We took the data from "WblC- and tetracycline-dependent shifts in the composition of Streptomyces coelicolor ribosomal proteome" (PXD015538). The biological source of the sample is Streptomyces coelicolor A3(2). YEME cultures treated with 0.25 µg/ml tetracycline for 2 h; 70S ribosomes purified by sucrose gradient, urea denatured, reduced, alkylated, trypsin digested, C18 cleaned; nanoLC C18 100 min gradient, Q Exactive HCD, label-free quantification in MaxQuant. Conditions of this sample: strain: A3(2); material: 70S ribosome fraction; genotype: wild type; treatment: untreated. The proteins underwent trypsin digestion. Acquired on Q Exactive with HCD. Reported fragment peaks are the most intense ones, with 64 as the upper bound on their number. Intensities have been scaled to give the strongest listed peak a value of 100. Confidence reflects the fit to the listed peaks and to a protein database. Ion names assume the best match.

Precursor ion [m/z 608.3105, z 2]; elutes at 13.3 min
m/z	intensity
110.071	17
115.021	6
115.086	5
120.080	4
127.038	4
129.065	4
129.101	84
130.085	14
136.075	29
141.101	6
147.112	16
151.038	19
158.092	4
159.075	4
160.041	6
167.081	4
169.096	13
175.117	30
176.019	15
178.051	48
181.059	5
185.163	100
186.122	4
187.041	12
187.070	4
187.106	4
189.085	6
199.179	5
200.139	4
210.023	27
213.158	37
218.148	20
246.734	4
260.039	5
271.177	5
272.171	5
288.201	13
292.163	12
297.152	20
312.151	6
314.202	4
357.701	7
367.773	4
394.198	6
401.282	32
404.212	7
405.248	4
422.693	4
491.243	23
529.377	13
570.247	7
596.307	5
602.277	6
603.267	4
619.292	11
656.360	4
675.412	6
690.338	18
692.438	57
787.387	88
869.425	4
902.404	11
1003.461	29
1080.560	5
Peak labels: 129.101 = y1-H2O | 130.085 = y1-NH3 | 147.112 = y1 | 185.163 = a2 | 200.139 = y2-H2O | 213.158 = b2 | 218.148 = y2 | 297.152 = int. PAQ | 314.202 = b3 | 394.198 = y8^2+ | 404.212 = y4 | 491.243 = y5 | 570.247 = int. PAQSGE | 602.277 = y6-NH3 | 690.338 = y7 | 787.387 = y8 | 869.425 = b9 | 1003.461 = y10
Plausible peptides:
#1 VLTDPAQSGEAK	0.99
Mods: none; Monoisotopic mass: 1214.6143 Da; Matched intensity: 49%; Bond coverage: 9 of 11; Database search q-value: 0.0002; Organism: Streptomyces coelicolor; Observed mass: 1214.606 Da